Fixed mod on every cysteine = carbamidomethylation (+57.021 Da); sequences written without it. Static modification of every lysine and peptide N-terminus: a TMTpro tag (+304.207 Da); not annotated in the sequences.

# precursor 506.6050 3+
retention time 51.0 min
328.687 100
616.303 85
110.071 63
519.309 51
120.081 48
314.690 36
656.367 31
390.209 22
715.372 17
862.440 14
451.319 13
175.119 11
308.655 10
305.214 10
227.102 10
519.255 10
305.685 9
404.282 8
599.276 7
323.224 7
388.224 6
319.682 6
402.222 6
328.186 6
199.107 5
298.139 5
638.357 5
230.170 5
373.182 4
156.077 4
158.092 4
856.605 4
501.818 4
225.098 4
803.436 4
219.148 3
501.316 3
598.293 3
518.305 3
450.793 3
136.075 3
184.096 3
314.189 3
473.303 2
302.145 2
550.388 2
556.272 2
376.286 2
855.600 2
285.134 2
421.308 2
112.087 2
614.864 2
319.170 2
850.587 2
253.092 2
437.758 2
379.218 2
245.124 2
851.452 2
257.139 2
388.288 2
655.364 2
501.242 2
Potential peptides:
- VN[Deamidated]HFVPEAGSR	99%
Mods: deamidation on N2
Chemical formula: C61[13C]7H105N17[15N]2O20
Backbone bonds with an ion: 9 of 10
Protein: Collagen alpha-3(VI) chain (COL6A3, P12111)
Observed mass: 1516.793 Da
Fragment assignments: 110.071 imm H, 112.087 imm R-NH3, 120.081 imm F, 158.092 y1-NH3, 175.119 y1, 199.107 PE-CO internal, 225.098 N[Deamidated]H-CO internal, 227.102 PE internal, 245.124 y2-NH3, 253.092 N[Deamidated]H internal, 257.139 HF-CO internal, 285.134 HF internal, 298.139 PEA internal, 302.145 y3-NH3, 305.214 cleaved tag, 308.655 y6(2+), 319.170 y3, 319.682 b3-H2O(2+), 328.687 b3(2+), 373.182 y4-NH3, 376.286 a1, 390.209 y4, 402.222 b4(2+), 404.282 b1, 501.242 y5-H2O, 519.255 y5, 519.309 b2, 598.293 y6-H2O, 599.276 y6-NH3, 616.303 y6, 638.357 b3-H2O, 656.367 b3, 715.372 y7, 803.436 b4, 862.440 y8

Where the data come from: Sampled organism(s): Homo sapiens. The proteins underwent trypsin digestion. Peptides were fragmented with HCD and the spectra were recorded on Orbitrap Exploris 480.